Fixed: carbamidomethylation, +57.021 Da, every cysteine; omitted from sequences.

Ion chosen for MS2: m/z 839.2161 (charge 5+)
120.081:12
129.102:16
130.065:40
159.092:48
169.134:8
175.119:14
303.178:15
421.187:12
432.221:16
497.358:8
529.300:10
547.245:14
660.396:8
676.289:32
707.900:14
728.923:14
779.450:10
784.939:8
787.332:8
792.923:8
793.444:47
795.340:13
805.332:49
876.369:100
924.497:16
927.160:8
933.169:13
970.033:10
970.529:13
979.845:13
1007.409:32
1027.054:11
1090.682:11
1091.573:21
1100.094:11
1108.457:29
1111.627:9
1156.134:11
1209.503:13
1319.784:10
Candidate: VLKRPPNSVVTQHEPAGQNEKPVGSFWTTMAEEDEQR [0.99]
Chemical formula: C181H283N53O60S | Calculated mass: 4191.0444 Da | Mass error: -0.1 ppm | Intensity explained: 77% | Protein: Cytoskeleton-associated protein 2 (CKAP2, Q8WWK9) | Position in protein: 381-417 | Organism: Homo sapiens
Identified fragments:
120.081:12 immonium F
129.102:16 unassigned
130.065:40 unassigned
159.092:48 immonium W
169.134:8 unassigned
175.119:14 y1
303.178:15 y2
421.187:12 SFW internal
432.221:16 y3
497.358:8 b4
529.300:10 b14+++
547.245:14 y4
660.396:8 b12++
676.289:32 y5
707.900:14 unassigned
728.923:14 b13++
779.450:10 unassigned
784.939:8 b14-NH3++
787.332:8 y6-H2O
792.923:8 unassigned
793.444:47 b14++
795.340:13 unassigned
805.332:49 y6
876.369:100 y7
924.497:16 unassigned
927.160:8 unassigned
933.169:13 b26+++
970.033:10 b18++
970.529:13 b18++ isotope
979.845:13 unassigned
1007.409:32 y8
1027.054:11 b19++
1090.682:11 b10
1091.573:21 b20++
1100.094:11 unassigned
1108.457:29 y9
1111.627:9 unassigned
1156.134:11 unassigned
1209.503:13 y10
1319.784:10 b12

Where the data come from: This one is from Homo sapiens. Conditions of this sample: clinical group: histologically normal; time: fetal; material: ovary; extract: basic reversed-phase peptide fractionation; method: basic reversed-phase fractionation, LTQ Orbitrap Elite; fraction: 21. Digestion was done with trypsin. Fragmented by HCD.